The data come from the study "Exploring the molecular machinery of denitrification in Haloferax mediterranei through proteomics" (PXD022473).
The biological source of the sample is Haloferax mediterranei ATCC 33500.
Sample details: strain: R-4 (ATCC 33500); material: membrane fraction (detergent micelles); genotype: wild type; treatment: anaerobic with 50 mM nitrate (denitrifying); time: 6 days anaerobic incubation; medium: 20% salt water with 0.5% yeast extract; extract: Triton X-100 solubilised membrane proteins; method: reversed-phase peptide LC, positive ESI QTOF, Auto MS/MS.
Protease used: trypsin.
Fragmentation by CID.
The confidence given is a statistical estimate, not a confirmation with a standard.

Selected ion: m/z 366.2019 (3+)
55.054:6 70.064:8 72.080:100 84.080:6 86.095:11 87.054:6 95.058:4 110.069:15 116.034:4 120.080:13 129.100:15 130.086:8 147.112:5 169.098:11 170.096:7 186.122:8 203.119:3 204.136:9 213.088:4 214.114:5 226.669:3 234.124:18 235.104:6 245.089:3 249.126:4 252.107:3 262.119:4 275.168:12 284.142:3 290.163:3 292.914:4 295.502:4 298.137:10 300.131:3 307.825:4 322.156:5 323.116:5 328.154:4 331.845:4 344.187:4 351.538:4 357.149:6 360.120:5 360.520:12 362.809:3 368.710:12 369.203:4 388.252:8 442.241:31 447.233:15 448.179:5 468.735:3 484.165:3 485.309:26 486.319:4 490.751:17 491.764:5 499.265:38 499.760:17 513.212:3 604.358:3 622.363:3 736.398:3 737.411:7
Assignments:
- 147.112: y1
- 204.136: y2
- 275.168: y3
- 388.252: y4
- 485.309: y5
- 622.363: y6
- 736.398: y7
- 368.710: y7^2
- 442.241: y8^2
- 499.265: y9^2
- 214.114: b2
- 447.233: b8^2
- 129.100: y1-H2O
- 130.086: y1-NH3
- 490.751: y9-NH3^2
- 298.137: b5-NH3^2
- 186.122: a2
- 360.520: precursor-NH3^3
- 234.124: internal NF-CO
- 252.107: internal NH
- 262.119: internal NF
- 70.064: immonium P
- 72.080: immonium V
- 84.080: immonium K-NH3
- 86.095: immonium L/I
- 87.054: immonium N
- 110.069: immonium H
- 120.080: immonium F
Shortlist:
1) VNFNHPLAGK, almost certain, 99%
Modified residues: none
Elemental formula: C50H77N15O13
Calculated monoisotopic mass: 1095.5825 Da
Error: +1.2 ppm
Cleavages seen: 9 of 9
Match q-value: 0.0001
Order taken from the database: none